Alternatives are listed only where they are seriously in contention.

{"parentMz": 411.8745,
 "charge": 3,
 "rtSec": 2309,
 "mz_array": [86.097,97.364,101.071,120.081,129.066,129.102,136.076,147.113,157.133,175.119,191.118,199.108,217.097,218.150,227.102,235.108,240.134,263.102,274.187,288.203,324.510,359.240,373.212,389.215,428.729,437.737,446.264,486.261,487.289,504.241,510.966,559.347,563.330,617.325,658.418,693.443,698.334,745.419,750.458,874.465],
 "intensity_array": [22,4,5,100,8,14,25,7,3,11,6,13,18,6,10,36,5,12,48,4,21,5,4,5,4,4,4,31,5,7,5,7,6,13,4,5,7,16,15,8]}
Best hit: FDPEKLDDVR - 99%
PTMs: none; Theoretical neutral mass: 1232.6037 Da; Precursor error: -1.7 ppm; Intensity explained: 70%; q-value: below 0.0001; Source protein: Surface antigen (D15) (Pden_2679, A1B5H2); Location: 253-262; Taxon: Paracoccus denitrificans; Order not shown by the fragments: F1-D2
Fragment matches: immonium L/I at 86.097; immonium F at 120.081; y1 at 175.119; internal-PE-CO at 199.108; internal-PE at 227.102; a2 at 235.108; b2 at 263.102; y2 at 274.187; y8³⁺ at 324.510; y6²⁺ at 373.212; y3 at 389.215; y7-H2O²⁺ at 428.729; y7²⁺ at 437.737; y8²⁺ at 486.261; y4 at 504.241; y5 at 617.325; internal-PEKLDD at 698.334; y6 at 745.419; y7 at 874.465

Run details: Taxonomy: Paracoccus denitrificans SD1. Conditions of this sample: material: cells. Proteolysis: trypsin. Instrument = Orbitrap Exploris 480; fragmentation = HCD.